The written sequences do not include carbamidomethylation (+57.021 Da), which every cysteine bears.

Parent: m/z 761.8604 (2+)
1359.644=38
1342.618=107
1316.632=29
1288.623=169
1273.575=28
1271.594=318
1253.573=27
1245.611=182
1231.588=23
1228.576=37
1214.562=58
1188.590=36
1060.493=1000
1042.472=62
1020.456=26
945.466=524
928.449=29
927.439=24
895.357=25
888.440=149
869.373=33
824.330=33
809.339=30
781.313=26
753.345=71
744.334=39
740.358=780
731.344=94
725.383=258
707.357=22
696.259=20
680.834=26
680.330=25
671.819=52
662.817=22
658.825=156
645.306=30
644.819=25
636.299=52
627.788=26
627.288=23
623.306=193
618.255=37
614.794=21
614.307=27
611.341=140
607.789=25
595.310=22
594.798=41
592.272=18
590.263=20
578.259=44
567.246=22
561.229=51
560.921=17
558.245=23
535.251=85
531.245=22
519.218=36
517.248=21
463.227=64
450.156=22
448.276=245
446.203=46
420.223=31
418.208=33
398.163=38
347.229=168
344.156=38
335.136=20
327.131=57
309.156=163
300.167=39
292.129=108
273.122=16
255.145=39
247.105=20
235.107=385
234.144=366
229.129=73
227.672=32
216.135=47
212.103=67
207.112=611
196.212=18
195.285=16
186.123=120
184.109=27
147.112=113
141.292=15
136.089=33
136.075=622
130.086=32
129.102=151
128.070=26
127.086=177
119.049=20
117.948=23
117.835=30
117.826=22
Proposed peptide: YAGK(carb)DGYNYTLSK
How sure: 0.90
Modified residues: carbamylation on K4 | Molecular formula: C68H99N17O23 | Precursor mass error: -2.4 ppm | Explained intensity: 62% | Bond coverage: 12 of 12 | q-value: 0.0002 | From protein: Protein S100-A11 (S100A11, P31949) | Protein's organism: Homo sapiens | Observed mass: 1521.706 Da | Residues whose order the peaks leave open: none
Fragment annotation: 129.102 y_1-H2O, 130.086 y_1-NH3, 136.075 imm(Y), 147.112 y_1, 207.112 a_2, 216.135 y_2-H2O, 229.129 GK(carb) internal, 234.144 y_2, 235.107 b_2, 292.129 b_3, 300.167 AGK(carb) internal, 335.136 GYN internal, 344.156 GK(carb)D internal, 347.229 y_3, 446.203 b_4-NH3, 448.276 y_4, 463.227 b_4, 561.229 b_5-NH3, 578.259 b_5, 607.789 y_10-NH3++, 611.341 y_5, 618.255 b_6-NH3, 644.819 y_11++, 671.819 y_12-NH3++, 680.330 y_12++, 680.834 y_12++ M+1, 725.383 y_6, 753.345 parent-NH3++, 781.313 b_7-NH3, 888.440 y_7, 895.357 b_8-NH3, 928.449 y_8-NH3, 945.466 y_8, 1042.472 y_9-H2O, 1060.493 y_9, 1214.562 y_10-NH3, 1231.588 y_10, 1288.623 y_11, 1342.618 y_12-NH3, 1359.644 y_12

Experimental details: The sample is from Homo sapiens. The sample: material: colon biopsy tissue; clinical group: severe ulcerative colitis; treatment: none (no infliximab history). The digesting enzyme was trypsin. Fragmentation was carried out by HCD, with Orbitrap Exploris 480 as the instrument.